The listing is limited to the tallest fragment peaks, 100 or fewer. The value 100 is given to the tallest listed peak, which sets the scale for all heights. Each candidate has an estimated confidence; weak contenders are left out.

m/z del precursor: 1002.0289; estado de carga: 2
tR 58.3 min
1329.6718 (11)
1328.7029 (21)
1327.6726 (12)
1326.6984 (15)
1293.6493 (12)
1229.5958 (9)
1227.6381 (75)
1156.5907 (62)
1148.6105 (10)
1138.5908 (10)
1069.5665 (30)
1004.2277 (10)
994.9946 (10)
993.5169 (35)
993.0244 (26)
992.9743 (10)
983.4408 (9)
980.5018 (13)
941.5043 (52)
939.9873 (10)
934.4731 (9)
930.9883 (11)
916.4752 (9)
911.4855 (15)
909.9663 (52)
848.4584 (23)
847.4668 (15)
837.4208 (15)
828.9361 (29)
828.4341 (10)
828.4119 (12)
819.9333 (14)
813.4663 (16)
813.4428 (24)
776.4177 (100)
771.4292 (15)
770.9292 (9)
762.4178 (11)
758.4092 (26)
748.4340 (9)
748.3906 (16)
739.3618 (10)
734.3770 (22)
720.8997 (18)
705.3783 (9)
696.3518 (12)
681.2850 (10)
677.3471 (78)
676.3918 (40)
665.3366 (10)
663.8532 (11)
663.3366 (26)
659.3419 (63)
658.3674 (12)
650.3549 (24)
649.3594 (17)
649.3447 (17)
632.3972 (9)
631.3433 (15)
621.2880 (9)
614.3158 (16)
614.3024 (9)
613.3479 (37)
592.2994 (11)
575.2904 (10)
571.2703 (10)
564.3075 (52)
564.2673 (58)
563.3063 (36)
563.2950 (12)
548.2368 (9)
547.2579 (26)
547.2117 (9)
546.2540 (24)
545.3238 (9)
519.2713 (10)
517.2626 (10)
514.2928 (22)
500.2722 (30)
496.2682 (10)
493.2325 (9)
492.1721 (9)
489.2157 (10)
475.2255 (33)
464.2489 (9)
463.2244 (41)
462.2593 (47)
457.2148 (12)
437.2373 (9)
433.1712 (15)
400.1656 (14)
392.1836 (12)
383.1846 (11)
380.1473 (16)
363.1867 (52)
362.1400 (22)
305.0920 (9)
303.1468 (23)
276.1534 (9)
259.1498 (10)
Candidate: ALYDTLVASQQHLTVSEK (0.99)
Mods: none; Precursor error: +3.1 ppm; Share of listed intensity explained: 56%; Bond coverage: 15 of 17; Neutral mass: 2002.043 Da
Matched peaks: 276.1534 [y2], 363.1867 [y3], 380.1473 [internal YDT], 392.1836 [internal LYD], 462.2593 [y4], 463.2244 [b4], 493.2325 [internal LYDT], 546.2540 [b5-H2O], 563.3063 [y5], 564.2673 [b5], 614.3158 [y11++], 649.3594 [a6], 658.3674 [y6-H2O], 659.3419 [b6-H2O], 663.8532 [y12++], 676.3918 [y6], 677.3471 [b6], 758.4092 [b7-H2O], 762.4178 [y14-NH3++], 770.9292 [y14++], 771.4292 [y14++ isotope], 776.4177 [b7], 813.4428 [y7], 819.9333 [y15-NH3++], 828.4341 [y15++], 847.4668 [b8], 909.9663 [y16++], 916.4752 [b9-H2O], 934.4731 [b9], 941.5043 [y8], 993.0244 [p-H2O++], 993.5169 [p-NH3++], 1069.5665 [y9], 1138.5908 [y10-H2O], 1156.5907 [y10], 1227.6381 [y11], 1326.6984 [y12], 1327.6726 [b12]

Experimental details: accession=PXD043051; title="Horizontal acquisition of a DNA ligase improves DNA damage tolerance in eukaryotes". Sample: Adineta vaga. Recorded for this sample: material: whole animal soluble protein extract. For digestion, trypsin was used. The instrument used was timsTOF Pro.